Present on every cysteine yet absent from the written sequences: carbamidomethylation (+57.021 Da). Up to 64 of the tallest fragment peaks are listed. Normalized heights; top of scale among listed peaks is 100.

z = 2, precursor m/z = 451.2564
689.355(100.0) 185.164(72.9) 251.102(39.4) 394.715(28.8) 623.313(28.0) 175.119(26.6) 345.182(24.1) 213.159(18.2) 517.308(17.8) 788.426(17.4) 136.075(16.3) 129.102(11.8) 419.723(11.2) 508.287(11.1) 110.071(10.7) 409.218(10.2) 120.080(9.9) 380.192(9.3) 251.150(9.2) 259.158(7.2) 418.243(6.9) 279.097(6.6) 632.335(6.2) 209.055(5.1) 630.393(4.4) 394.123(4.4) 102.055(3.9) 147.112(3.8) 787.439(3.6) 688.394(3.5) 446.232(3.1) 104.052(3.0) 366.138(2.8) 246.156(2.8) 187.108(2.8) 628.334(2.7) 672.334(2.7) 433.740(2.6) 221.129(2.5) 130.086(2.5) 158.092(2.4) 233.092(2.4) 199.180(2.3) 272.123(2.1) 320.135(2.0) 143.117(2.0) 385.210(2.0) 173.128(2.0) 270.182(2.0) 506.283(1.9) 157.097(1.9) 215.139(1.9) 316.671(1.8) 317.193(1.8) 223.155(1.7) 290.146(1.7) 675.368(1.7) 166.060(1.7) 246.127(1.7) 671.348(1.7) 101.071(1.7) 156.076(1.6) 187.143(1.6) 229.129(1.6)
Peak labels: 129.102 (internal VG-CO), 157.097 (internal VG), 158.092 (y1-NH3), 175.119 (y1), 185.164 (a2), 213.159 (b2), 259.158 (y4²⁺), 270.182 (b3), 272.123 (internal VGD), 290.146 (y2), 316.671 (y5²⁺), 345.182 (y6²⁺), 385.210 (b4), 394.715 (y7²⁺), 418.243 (y3), 517.308 (y4), 632.335 (y5), 671.348 (y6-H2O), 672.334 (y6-NH3), 689.355 (y6), 788.426 (y7)
Assignment: LVGDVKDR [99%]
Modifications: none
Molecular formula: C38H68N12O13
Precursor error: -5.1 ppm
Cleavages seen: 7 of 7
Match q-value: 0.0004

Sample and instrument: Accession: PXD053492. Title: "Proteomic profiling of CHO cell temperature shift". Sampled organism(s): Cricetulus griseus. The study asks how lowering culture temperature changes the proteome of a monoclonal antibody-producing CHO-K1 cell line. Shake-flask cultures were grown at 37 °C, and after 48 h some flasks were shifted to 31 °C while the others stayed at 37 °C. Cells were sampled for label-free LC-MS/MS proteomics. The sample: strain: CHO-K1 (monoclonal antibody producing); material: cells; medium: SFM-II; treatment: 37 °C (no shift). The proteins had been digested by trypsin. The mass spectrometer used was Orbitrap Eclipse, with HCD as the fragmentation method.